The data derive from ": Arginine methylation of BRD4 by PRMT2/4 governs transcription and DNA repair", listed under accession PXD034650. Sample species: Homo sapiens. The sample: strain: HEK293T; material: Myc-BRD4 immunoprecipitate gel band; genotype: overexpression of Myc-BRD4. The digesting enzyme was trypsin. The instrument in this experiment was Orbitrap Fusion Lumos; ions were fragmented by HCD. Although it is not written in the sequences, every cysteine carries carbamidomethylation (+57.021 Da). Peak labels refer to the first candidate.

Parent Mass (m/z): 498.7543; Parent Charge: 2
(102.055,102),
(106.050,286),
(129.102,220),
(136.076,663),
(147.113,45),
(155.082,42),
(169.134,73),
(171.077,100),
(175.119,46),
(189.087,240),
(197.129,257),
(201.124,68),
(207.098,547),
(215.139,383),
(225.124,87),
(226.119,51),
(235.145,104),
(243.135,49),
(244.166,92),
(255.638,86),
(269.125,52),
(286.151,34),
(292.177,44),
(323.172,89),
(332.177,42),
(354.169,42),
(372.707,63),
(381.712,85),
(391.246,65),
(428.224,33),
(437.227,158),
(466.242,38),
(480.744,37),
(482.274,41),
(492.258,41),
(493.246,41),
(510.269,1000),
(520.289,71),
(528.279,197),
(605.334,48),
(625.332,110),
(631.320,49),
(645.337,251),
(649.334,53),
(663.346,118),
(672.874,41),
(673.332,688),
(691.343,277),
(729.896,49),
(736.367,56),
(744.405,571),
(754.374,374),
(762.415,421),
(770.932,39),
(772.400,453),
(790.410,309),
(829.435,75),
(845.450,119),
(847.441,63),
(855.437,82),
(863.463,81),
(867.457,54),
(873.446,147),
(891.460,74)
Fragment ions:
102.055,a1
106.050,y1
136.076,Y immonium
189.087,y2-H2O
201.124,internal VT
207.098,y2
215.139,a2
225.124,b2-H2O
243.135,b2
255.638,b4-H2O^2
286.151,internal ER
354.169,b3-H2O
437.227,b7-H2O^2
510.269,b4-H2O
520.289,internal RYVT
528.279,b4
625.332,y5
663.346,a5
673.332,b5-H2O
691.343,b5
736.367,y6-H2O
754.374,y6
762.415,a6
772.400,b6-H2O
790.410,b6
863.463,a7
867.457,y7
873.446,b7-H2O
891.460,b7
Candidate peptides:
1) ELERYVTS - very strong, 99%
Modified residues: none
Molecular formula: C43H69N11O16
Backbone bonds with an ion: 7 of 7
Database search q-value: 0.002
Observed mass: 995.494 Da
Residues the ladder does not order: none